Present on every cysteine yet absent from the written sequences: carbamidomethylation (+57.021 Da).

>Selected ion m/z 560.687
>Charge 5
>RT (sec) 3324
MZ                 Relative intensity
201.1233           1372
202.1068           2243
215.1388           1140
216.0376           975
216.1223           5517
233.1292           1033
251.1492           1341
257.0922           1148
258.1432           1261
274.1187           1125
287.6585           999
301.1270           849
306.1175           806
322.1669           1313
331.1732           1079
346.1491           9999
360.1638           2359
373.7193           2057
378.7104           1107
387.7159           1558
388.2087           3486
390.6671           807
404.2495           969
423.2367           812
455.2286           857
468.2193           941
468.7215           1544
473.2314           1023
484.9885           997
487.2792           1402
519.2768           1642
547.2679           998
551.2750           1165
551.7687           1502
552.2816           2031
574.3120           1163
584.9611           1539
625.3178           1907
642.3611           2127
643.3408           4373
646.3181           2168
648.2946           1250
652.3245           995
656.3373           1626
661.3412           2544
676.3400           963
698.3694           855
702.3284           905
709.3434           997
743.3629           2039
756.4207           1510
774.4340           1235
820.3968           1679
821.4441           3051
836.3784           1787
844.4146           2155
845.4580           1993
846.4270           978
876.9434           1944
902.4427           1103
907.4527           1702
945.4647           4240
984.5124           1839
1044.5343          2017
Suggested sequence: LHHVSSLAW(ox)LDEHTLVTTSHDASVK 90%
Mods: oxidation on W9 | Share of listed intensity explained: 49% | Protein: WD repeat-containing protein 1 (Wdr1, O88342) | Location: 576-600 | Taxon: Mus musculus | Precursor neutral mass: 2798.399 Da
Peak labels:
404.25	y4
519.28	y5
656.34	y6
743.36	y7
844.41	y8
945.46	y9
473.23	y9²⁺
1044.53	y10
698.37	y13²⁺
820.40	y15²⁺
547.27	y15³⁺
876.94	y16²⁺
584.96	y16³⁺
652.32	y17³⁺
251.15	b2
388.21	b3
487.28	b4
574.31	b5
287.66	b5²⁺
661.34	b6
331.17	b6²⁺
774.43	b7
387.72	b7²⁺
845.46	b8
423.24	b8²⁺
643.34	b6-H2O
322.17	b6-H2O²⁺
756.42	b7-H2O
378.71	b7-H2O²⁺
201.12	internal-SL
215.14	internal-TL
258.14	internal-ASV
274.12	internal-AW(ox)

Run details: The sample was sourced from Mus musculus. Sample details: strain: C57BL/6; material: jejunum enterocytes. Proteins were subjected to digestion with trypsin. Precursors were fragmented using HCD.